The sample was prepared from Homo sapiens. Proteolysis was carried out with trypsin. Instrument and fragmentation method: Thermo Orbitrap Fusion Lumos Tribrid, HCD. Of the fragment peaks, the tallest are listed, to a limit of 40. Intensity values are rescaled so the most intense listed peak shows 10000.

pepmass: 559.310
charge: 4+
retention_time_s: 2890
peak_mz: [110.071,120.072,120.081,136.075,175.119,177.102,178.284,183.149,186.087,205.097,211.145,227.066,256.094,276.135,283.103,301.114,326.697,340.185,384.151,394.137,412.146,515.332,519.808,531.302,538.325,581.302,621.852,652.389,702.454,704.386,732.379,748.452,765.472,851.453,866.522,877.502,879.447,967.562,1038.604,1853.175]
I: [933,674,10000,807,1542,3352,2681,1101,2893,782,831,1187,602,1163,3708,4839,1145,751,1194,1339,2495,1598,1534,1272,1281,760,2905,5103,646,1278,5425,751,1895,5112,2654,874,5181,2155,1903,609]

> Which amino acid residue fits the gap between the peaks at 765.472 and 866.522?
A residue mass of 101.048, that of threonine (T), matches the observed gap of 101.050.

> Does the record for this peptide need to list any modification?
Nope.

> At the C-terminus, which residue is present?
Arginine [R].

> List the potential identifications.
RFLNSGGFIGFATTIHQIVR
Estimated probability: 0.99

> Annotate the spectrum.
ion	m/z
H immonium	110.071
F immonium	120.081
y1	175.119
internal-GF-28	177.102
internal-GF	205.097
internal-GFA	276.135
y5^2	326.697
y4	515.332
y9^2	519.808
b4	531.302
y11^2	621.852
y5	652.389
a7	704.386
b7	732.379
y6-17	748.452
y6	765.472
b16-18^2	851.453
y7	866.522
b8	879.447
y8	967.562
y9	1038.604

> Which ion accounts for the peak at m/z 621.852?
m/z 621.852 is identified as y11^2, representing the last 11 residues (GFATTIHQIVR), charge 2+.

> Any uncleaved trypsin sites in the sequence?
Missed sites: 1, after R1.

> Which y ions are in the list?
y1, y4, y5, y6, y7, y8, y9 and y11.

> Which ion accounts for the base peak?
Ion: F immonium. m/z: 120.081. Corresponds to the immonium ion of phenylalanine.